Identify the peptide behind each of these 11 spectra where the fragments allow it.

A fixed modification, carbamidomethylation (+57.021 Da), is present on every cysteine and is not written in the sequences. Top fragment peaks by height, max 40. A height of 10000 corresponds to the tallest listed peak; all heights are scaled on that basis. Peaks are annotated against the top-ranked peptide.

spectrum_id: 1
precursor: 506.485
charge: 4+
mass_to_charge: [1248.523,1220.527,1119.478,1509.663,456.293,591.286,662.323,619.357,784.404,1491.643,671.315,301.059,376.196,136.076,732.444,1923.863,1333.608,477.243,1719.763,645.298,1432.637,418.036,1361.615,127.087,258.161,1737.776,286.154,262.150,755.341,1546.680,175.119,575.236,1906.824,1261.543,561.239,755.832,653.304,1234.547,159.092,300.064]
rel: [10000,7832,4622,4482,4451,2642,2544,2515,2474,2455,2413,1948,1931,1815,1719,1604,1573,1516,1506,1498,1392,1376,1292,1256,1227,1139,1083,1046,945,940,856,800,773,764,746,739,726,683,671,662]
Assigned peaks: 175.12: y1 +R, 262.15: y2 +S, 376.20: y3 +N, 477.24: y4 +T, 591.29: y5 +N, 662.32: y6 +A, 1509.66: y13, 755.34: y13^2+, 1737.78: y15 +LD, 1923.86: y16 +W, 286.15: b2 +VW, 1119.48: b9, 1248.52: b10 +E, 1361.62: b11 +I, 1432.64: b12 +A, 1546.68: b13 +N, 645.30: y6-NH3, 1491.64: y13-H2O, 1719.76: y15-H2O, 1906.82: y16-NH3, 258.16: a2, 1220.53: a10, 1333.61: a11, 159.09: immonium W
Potential peptides:
#1 VWLDPNEINEIANTNSR, carrying a calcium ion in place of two protons (+37.947 Da) at an undetermined site (0.90)

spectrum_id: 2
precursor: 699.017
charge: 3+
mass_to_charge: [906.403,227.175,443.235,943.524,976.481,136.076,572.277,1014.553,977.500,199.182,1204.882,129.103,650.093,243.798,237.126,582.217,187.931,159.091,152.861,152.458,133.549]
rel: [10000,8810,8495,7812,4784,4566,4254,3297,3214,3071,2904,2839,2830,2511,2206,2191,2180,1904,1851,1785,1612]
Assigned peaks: 443.24: y4, 572.28: y5 +E, 976.48: y8 +YQI, 582.22: b5, 906.40: b8 +PQV, 136.08: immonium Y
Potential peptides:
#1 FSEM(+15.99)APQVLVYQIEPGNR as its M+1 isotope (0.90)
Modified residues: oxidation on M4
Molecular formula: C93H144N24O29S
Stretches of unproven order: F1-A5, P6-V8, L9-V10, Y11-I13, P15-R18

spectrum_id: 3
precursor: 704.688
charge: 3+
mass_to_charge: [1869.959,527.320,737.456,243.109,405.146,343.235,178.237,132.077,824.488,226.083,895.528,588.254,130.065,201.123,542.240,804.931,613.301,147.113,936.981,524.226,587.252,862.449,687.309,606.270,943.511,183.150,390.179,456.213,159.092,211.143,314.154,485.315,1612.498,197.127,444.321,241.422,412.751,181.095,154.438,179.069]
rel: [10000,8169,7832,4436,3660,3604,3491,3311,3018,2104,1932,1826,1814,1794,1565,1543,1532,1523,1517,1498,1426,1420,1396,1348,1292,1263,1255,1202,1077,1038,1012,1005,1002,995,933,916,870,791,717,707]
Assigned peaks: 147.11: y1 +K, 343.24: y3 +PV, 527.32: y5 +PS, 737.46: y7 +PL, 824.49: y8 +S, 412.75: y8^2+, 895.53: y9 +A, 1869.96: y17, 243.11: b2 +NQ, 390.18: b3 +F, 226.08: b2-NH3, 183.15: internal PL-CO, 211.14: internal PL, 159.09: immonium W
Potential peptides:
#1 NQFN(+0.98)GRDPWTASPLPSPVK (0.90)
Modified residues: deamidation on N4
Molecular formula: C95H142N26O29
Stretches of unproven order: N1-Q2, N4-T10, P13-L14, P15-S16, P17-V18

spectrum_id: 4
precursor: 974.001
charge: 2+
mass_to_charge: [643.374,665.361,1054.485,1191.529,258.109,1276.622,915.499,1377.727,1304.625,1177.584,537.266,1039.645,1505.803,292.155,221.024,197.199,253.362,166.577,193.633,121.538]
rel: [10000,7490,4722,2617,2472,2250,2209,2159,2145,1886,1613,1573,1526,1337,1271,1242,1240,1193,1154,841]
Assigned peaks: 643.37: y7, 1177.58: y11, 1377.73: y13 +SL, 258.11: b2 +EQ, 1054.49: b9, 1191.53: b10 +H, 1304.63: b11 +I, 1276.62: a11
Potential peptides:
#1 EQLAQSLFDHIPVGVGSK and a sodium ion in place of a proton (+21.982 Da), position not fixed by the fragments (0.40)

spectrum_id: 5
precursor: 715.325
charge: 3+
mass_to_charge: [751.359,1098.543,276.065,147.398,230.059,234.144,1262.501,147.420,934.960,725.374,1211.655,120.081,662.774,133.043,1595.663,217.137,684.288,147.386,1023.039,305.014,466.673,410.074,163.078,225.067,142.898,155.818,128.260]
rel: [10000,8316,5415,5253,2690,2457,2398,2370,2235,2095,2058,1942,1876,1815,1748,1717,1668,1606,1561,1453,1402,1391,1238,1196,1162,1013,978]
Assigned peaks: 234.14: y2 +SK, 751.36: y7, 1098.54: y10 +SFI, 725.37: y13^2+ +HTI, 276.07: b2 +CD, 466.67: b8^2+, 133.04: a1, 120.08: immonium F
Potential peptides:
#1 CDTDTTHTISFINNSTTSK as its M+1 isotope (0.90)
Modified residues: only the fixed ones
Molecular formula: C87H139N25O36S
Stretches of unproven order: C1-D2, T3-T6, H7-T8, S10-I12, N13-T17, S18-K19

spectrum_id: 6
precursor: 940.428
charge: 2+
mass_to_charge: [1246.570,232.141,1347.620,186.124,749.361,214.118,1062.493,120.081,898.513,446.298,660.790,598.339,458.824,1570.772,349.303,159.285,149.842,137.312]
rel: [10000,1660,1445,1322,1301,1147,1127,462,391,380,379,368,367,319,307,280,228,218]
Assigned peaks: 232.14: y2 +GR, 749.36: y7, 1062.49: y10 +PTD, 1246.57: y12 +PS, 1347.62: y13 +T, 214.12: b2 +NV, 186.12: a2, 120.08: immonium F
Potential peptides:
#1 NVGDFTPSPTDSAIMN(+0.98)GR (0.90)
Modified residues: deamidation on N16
Molecular formula: C78H122N22O30S
Stretches of unproven order: N1-V2, G3-F5, P7-S8, P9-D11, S12-N16, G17-R18

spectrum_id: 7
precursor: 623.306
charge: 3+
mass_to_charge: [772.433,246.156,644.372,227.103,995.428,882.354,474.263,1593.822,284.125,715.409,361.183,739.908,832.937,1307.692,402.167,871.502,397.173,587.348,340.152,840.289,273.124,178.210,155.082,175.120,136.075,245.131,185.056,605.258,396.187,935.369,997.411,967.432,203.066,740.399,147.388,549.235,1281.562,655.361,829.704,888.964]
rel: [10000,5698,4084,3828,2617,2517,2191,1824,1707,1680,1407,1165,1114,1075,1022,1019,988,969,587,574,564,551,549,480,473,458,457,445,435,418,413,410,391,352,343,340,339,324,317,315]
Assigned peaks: 175.12: y1 +R, 246.16: y2 +A, 361.18: y3 +D, 474.26: y4 +L, 587.35: y5 +L, 644.37: y6 +G, 715.41: y7 +A, 772.43: y8 +G, 871.50: y9 +V, 740.40: y15^2+, 203.07: b2 +DS, 997.41: b10, 1281.56: b14, 185.06: b2-H2O
Potential peptides:
#1 DSADGIATELVGAGLLDAR with an aluminium ion in place of three protons (+23.958 Da); the site is not settled (0.90)

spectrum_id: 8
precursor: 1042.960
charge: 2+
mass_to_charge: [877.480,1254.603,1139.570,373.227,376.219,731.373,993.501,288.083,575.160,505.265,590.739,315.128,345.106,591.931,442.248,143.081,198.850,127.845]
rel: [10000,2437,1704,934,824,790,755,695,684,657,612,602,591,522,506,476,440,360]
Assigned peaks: 376.22: y3 +TQK, 505.27: y4 +E, 877.48: y7 +PFK, 1139.57: y9 +FD, 1254.60: y10 +D, 143.08: b2 +AA, 315.13: b4 +GD, 288.08: internal DGD, 345.11: internal GDGD, 731.37: internal PFKETQ
Potential peptides:
#1 AAGDGDDDLDFDPFKETQK as its M+1 isotope (0.90)
Modified residues: none
Molecular formula: C89H130N22O36
Stretches of unproven order: G3-D4, G5-L9, F11-D12, P13-K15, T17-K19

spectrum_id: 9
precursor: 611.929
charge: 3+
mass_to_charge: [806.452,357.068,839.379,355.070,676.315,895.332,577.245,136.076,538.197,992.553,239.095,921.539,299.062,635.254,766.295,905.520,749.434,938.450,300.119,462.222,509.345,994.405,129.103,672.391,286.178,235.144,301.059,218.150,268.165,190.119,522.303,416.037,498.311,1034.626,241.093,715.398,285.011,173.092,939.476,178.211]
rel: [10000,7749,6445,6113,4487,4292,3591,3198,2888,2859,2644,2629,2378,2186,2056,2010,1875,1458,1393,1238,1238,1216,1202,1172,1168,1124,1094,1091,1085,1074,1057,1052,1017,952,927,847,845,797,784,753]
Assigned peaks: 218.15: y2 +AK, 462.22: y4 +DE, 577.25: y5 +D, 676.32: y6 +V, 839.38: y7 +Y, 938.45: y8 +V, 538.20: b4, 635.25: b5 +P, 766.30: b6 +M, 895.33: b7 +E, 994.41: b8 +V, 129.10: y1-H2O, 136.08: immonium Y
Potential peptides:
#1 FM(+15.99)QDPMEVYVDDEAK as its M+1 isotope (0.95)
Modified residues: oxidation on M2
Molecular formula: C79H117N17O29S2
Stretches of unproven order: F1-D4, D12-E13, A14-K15

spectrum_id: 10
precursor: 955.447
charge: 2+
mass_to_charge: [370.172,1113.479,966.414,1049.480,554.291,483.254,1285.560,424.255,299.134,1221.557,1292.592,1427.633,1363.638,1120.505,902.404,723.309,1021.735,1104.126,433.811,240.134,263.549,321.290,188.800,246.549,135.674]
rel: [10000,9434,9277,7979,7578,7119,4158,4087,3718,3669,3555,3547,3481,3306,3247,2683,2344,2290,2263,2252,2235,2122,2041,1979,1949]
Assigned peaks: 723.31: y6, 966.41: y8 +GW, 1113.48: y9 +F, 1285.56: y11 +TA, 1427.63: y13 +AA, 299.13: b3 +(+43.01)-SPA, 370.17: b4 +A, 483.25: b5 +L, 554.29: b6 +A, 902.40: y8-CH4SO, 1049.48: y9-CH4SO, 1221.56: y11-CH4SO, 1292.59: y12-CH4SO, 1363.64: y13-CH4SO, 240.13: internal PAA, 424.26: internal PAALA
Potential peptides:
#1 (+43.01)-SPAALAATAFGWTGNM(+15.99)ER (0.40)

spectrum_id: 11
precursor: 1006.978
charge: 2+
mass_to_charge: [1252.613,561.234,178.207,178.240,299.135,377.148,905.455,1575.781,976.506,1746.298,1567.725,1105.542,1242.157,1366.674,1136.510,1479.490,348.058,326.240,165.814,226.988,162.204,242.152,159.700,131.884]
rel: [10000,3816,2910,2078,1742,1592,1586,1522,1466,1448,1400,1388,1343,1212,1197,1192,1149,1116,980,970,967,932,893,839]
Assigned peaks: 905.46: y8, 976.51: y9 +A, 1105.54: y10 +E, 1252.61: y11 +F, 1567.73: y14 +DSI, 299.14: b3 +PSN, 561.23: b5 +FD, 377.15: internal NFD
Potential peptides:
#1 PSNFDSIFEASELENSVK (0.90)
Modified residues: none
Molecular formula: C88H133N21O33
Stretches of unproven order: P1-N3, S6-I7, S11-K18

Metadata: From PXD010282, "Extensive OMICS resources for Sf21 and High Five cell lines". Species listed for the study: Spodoptera frugiperda and Trichoplusia ni. Digestion of the proteins employed trypsin. Fragment peaks have been charge-reduced to 1+ wherever their charge could be determined.